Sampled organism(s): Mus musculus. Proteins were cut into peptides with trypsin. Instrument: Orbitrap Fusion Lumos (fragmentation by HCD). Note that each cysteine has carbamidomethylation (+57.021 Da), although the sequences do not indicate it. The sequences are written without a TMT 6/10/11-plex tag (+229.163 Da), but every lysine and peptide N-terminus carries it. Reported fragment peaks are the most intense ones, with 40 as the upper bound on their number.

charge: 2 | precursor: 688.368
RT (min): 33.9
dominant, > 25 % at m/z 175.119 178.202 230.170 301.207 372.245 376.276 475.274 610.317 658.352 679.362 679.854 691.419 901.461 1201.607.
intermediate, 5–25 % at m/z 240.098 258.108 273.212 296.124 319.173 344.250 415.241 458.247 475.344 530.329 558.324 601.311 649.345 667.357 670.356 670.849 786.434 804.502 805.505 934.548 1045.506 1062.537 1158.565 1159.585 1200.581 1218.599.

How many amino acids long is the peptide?
The peptide is 10 residues long.

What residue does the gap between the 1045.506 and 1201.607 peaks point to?
That is a gap of 156.101, so it matches arginine (R) (residue mass 156.101).

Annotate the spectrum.
175.119 = y_1, 230.170 = cleaved tag, 273.212 = a_1, 301.207 = b_1, 344.250 = a_2, 372.245 = b_2, 458.247 = y_4-NH3, 475.274 = y_4, 530.329 = a_3, 558.324 = b_3, 601.311 = b_9^2+, 679.362 = prec-H2O^2+, 679.854 = prec-NH3^2+, 786.434 = b_5, 901.461 = b_6, 1045.506 = b_8, 1201.607 = b_9

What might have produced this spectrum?
AAWEVDSGRR (secure)

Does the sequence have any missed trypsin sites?
Count: 1. Location: after R9.

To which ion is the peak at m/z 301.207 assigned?
At m/z 301.207: b_1, corresponding to the first residue (A), charge 1+.

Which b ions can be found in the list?
b1, b2, b3, b5, b6, b8 and b9.